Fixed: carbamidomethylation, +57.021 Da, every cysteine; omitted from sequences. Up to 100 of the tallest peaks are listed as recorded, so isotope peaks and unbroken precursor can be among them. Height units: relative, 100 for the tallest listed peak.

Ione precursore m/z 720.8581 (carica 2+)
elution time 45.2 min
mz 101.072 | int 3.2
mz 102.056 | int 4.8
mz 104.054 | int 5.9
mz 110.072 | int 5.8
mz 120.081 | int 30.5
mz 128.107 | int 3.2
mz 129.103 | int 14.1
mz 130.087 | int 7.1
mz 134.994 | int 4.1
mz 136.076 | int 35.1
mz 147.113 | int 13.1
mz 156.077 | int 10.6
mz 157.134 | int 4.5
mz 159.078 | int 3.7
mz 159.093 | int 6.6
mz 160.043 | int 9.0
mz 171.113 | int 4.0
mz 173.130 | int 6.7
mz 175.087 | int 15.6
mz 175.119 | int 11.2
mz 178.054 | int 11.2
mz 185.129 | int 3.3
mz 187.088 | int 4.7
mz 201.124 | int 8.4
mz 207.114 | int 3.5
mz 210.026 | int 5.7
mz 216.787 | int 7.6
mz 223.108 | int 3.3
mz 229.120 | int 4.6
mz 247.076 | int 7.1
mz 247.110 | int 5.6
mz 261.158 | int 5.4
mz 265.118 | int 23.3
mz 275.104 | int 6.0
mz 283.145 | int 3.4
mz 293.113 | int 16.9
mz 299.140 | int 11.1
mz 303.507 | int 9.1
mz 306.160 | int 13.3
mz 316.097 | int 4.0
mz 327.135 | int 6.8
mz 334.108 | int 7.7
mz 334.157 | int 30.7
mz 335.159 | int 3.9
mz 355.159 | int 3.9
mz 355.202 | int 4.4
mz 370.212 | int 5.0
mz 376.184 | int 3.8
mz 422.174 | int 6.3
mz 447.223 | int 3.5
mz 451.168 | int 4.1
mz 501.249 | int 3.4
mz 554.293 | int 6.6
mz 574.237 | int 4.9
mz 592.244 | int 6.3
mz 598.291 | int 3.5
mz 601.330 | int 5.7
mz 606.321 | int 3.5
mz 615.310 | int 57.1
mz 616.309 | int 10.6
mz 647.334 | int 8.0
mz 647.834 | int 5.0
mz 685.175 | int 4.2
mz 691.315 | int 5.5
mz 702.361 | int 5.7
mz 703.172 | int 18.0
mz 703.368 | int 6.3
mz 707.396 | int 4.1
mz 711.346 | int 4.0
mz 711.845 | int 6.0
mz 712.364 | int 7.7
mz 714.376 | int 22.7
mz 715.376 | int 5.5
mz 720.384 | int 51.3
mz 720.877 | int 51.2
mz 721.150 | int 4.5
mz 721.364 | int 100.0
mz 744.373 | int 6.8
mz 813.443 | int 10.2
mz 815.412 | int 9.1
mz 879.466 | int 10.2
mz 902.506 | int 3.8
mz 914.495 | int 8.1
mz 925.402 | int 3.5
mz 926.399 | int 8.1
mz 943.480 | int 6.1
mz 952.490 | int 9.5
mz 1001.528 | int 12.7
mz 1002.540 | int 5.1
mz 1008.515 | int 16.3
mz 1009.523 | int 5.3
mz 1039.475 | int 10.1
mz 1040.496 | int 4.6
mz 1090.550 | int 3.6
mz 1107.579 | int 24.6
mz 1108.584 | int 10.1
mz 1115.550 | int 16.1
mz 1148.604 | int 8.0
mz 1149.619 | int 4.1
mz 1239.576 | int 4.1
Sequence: EYFSTVVPAADNK
Estimated probability: 99%
PTMs: none | Elemental formula: C65H97N15O22 | Cleavages seen: 10 of 12
Annotation: 102.056 is a1; 120.081 is immonium F; 129.103 is y1-H2O; 130.087 is y1-NH3; 136.076 is immonium Y; 147.113 is y1; 261.158 is y2; 265.118 is a2; 275.104 is b2-H2O; 293.113 is b2; 355.159 is internal PAAD; 376.184 is y3; 422.174 is b3-H2O; 447.223 is y4; 598.291 is y6-NH3; 615.310 is y6; 616.309 is y6+i; 647.334 is y12-H2O^2; 647.834 is y12-H2O^2+i; 711.845 is p-H2O^2; 714.376 is y7; 715.376 is y7+i; 813.443 is y8; 914.495 is y9; 1001.528 is y10; 1148.604 is y11

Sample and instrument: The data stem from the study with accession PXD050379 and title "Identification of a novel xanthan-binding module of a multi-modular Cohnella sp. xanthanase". This one is from Cohnella sp. Sample details: strain: 56 VKM B-36720; genome: JAZDQE000000000; material: culture supernatant (secretome); extract: in-gel tryptic digest. Enzyme: trypsin. Fragmentation was carried out by HCD, with Q Exactive HF as the instrument.